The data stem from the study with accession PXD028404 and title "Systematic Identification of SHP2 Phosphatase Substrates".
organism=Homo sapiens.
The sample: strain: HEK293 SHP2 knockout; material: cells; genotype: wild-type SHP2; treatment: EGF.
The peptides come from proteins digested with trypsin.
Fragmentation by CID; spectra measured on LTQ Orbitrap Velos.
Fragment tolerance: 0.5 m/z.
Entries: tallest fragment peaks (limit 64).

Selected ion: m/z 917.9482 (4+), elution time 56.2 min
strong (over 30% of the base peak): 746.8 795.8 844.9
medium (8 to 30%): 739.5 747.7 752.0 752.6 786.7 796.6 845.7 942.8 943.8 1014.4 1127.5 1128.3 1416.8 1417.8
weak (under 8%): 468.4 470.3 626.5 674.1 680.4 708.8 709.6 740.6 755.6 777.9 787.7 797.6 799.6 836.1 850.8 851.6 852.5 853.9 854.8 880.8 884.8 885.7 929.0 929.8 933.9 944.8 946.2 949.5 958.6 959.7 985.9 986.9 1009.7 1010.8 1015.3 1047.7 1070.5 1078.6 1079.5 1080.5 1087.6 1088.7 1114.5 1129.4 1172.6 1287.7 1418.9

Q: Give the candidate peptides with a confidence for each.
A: {"LTDPKEDPIYDEPEGLAPVPPQGLY(+79.97)DLPREPK": "99%"}

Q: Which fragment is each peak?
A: 626.5 is y(5); 739.5 is y(6); 740.6 is y(6) isotope; 746.8 is y(12)(2+); 752.0 is y(20)(3+); 795.8 is y(13)(2+); 799.6 is b(7); 844.9 is y(14)(2+); 929.0 is y(16)(2+); 942.8 is b(17)(2+); 1009.7 is b(9); 1010.8 is b(9) isotope; 1014.4 is y(18)(2+); 1078.6 is y(19)(2+); 1127.5 is y(20)(2+); 1172.6 is b(10); 1287.7 is b(11); 1416.8 is b(12); 1417.8 is b(12) isotope

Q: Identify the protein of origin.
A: Docking protein 1 (DOK1, Q99704), residues 353 to 384.

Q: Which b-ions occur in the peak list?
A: b7, b9, b10, b11, b12 and b17.

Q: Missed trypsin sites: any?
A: 2 skipped, after K5 and R29.